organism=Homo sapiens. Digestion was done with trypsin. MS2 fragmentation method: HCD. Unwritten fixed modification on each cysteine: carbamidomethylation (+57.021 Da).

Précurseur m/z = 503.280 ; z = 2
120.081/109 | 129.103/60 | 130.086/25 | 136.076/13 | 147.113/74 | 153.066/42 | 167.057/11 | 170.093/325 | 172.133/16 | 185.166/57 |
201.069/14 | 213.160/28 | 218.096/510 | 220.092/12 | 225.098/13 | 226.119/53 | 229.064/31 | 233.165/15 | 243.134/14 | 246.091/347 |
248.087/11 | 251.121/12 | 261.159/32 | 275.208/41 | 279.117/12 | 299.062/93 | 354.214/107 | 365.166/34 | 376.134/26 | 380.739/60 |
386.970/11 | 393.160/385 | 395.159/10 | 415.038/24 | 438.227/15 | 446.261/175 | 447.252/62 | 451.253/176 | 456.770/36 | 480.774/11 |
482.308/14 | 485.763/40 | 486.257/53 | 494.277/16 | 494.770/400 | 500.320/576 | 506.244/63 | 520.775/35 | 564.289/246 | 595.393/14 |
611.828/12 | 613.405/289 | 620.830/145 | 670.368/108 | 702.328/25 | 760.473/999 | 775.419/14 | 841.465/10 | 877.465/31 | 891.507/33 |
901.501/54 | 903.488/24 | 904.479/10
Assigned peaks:
147.113	y1 +K
275.208	y2 +K
500.320	y4 +PQ
613.405	y5 +L
760.473	y6 +F
380.739	y6(2+)
891.507	y7 +M
446.261	y7(2+)
246.091	b2 +NM
393.160	b3 +F
506.244	b4 +L
129.103	y1-H2O
130.086	y1-NH3
482.308	y4-H2O
229.064	b2-NH3
376.134	b3-NH3
218.096	a2
365.166	a3
494.277	precursor-H2O(2+)
494.770	precursor-NH3(2+)
226.119	internal-PQ
233.165	internal-FL-CO
251.121	internal-MF-CO
261.159	internal-FL
279.117	internal-MF
354.214	internal-PQK
120.081	imm. F
Best hit: NMFLPQKK (prob. 99%)
Monoisotopic mass: 1004.5477 Da | Protein match: Cullin-5 (CUL5, Q93034) | Residues: 744-751 | Taxon: Homo sapiens | Observed mass: 1004.545 Da | Order taken from the database: P5-Q6